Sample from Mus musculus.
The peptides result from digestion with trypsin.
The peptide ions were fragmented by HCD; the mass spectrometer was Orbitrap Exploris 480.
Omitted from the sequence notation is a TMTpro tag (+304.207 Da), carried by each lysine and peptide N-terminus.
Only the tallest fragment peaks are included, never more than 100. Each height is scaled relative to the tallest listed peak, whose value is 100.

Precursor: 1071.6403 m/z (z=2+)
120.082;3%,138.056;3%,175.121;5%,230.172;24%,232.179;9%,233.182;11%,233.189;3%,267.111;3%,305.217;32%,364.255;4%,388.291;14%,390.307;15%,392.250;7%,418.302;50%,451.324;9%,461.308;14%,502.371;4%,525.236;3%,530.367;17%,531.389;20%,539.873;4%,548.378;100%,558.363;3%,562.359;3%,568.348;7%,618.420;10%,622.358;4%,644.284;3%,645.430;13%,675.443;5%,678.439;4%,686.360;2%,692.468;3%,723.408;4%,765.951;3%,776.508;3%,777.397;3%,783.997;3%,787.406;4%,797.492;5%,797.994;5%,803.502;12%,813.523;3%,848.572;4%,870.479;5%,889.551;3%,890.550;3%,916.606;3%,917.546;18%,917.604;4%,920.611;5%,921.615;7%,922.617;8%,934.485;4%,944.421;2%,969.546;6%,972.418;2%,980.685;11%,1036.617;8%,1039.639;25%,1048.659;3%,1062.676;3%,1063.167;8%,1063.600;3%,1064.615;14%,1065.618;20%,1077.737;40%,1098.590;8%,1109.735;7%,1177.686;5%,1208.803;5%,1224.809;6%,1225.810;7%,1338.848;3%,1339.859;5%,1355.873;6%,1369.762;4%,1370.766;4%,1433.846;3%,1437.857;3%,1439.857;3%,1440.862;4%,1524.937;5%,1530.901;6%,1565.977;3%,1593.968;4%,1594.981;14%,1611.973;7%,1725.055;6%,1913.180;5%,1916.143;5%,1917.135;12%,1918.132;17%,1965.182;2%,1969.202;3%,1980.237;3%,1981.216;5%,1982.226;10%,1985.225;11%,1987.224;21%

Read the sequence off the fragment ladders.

Precursor (2+) at m/z 1071.6403: neutral mass 2141.266 Da.

The y series is read from the C-terminus and starts from water plus a proton (19.018):
y1 451.324: +432.306 = K(+304.21)
y2 548.378: +97.054 = P
y3 980.685: +432.307 = K(+304.21)
y4 1109.735: +129.050 = E
y5 1208.803: +99.068 = V
y6 1355.873: +147.070 = F
Difference between MH+ and the last y ion: 786.40 = residues left unassigned

b series read N-terminus first; origin at a proton (1.007):
b1 392.250: +391.243 = S with the terminal +304.21
b3 686.360: +294.110 = a gap that fits F + M(+15.99), or M + Y (order open)
b4 787.406: +101.046 = T
b5 934.485: +147.079 = F

Together the steps give S(294.110 Da)TFVEKPK, with each open stretch written as its mass.

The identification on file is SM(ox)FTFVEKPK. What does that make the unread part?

294.110: M(ox)F, 294.104 by calculation
Whole peptide: calculated 2141.238 Da, measured 2141.266.

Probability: 0.99
Fragment matches:
F immonium: 120.082
intact tag: 305.217
a1: 364.255
b1: 392.250
y1: 451.324
y2-H2O: 530.367
y2: 548.378
b3-CH4SO: 622.358
y6++: 678.439
b3: 686.360
b4-CH4SO: 723.408
b4: 787.406
b5-CH4SO: 870.479
b5: 934.485
b6-CH4SO: 969.546
y3: 980.685
p-CH4SO++: 1039.639
b7-CH4SO: 1098.590
y4: 1109.735
y5: 1208.803
y6-NH3: 1338.848
y6: 1355.873
b8-CH4SO: 1530.901